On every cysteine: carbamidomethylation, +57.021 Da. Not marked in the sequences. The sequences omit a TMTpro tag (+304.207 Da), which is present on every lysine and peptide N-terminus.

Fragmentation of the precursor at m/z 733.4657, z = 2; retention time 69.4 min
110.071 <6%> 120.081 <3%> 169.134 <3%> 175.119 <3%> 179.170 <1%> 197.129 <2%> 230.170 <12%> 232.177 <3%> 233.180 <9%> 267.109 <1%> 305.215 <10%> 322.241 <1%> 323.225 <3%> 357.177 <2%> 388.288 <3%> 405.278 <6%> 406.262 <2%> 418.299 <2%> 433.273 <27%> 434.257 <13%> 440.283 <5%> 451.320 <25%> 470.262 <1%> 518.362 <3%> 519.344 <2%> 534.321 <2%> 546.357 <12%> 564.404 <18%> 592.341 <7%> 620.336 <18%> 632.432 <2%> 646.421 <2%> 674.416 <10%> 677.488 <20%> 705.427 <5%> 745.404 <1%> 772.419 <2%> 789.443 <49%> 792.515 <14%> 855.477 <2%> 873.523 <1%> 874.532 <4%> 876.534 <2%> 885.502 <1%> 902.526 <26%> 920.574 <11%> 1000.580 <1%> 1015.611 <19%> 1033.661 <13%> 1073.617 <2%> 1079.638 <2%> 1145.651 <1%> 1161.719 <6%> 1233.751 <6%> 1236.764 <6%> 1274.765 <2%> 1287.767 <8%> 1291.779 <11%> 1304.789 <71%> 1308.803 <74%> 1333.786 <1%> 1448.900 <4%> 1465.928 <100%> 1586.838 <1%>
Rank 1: QLQDILK
Estimated probability: 0.99
Chemical formula: C54[13C]14H118N12[15N]4O18
Theoretical neutral mass: 1464.9161 Da
Precursor error: +0.5 ppm
Cleavages seen: 6 of 6
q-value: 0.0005
Neutral mass: 1464.917 Da
Ions assigned:
- 305.215: tag ion
- 357.177: LQD internal
- 405.278: a1+
- 433.273: b1+
- 451.320: y1+
- 470.262: LQDI internal
- 518.362: a2+
- 546.357: b2+
- 564.404: y2+
- 646.421: a3+
- 674.416: b3+
- 677.488: y3+
- 772.419: b4-NH3+
- 789.443: b4+
- 792.515: y4+
- 874.532: a5+
- 885.502: b5-NH3+
- 902.526: b5+
- 920.574: y5+
- 1015.611: b6+
- 1033.661: y6+
- 1465.928: prec+

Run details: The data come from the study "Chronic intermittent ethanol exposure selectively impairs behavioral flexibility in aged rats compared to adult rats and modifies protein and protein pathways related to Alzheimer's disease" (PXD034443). Source organism: Rattus norvegicus. Recorded for this sample: material: hippocampus; time: aged (70 weeks old at start); tmt mix: ethanol gavage and water gavage rats; fraction: 9. The peptides result from digestion with trypsin. The instrument was Q Exactive HF.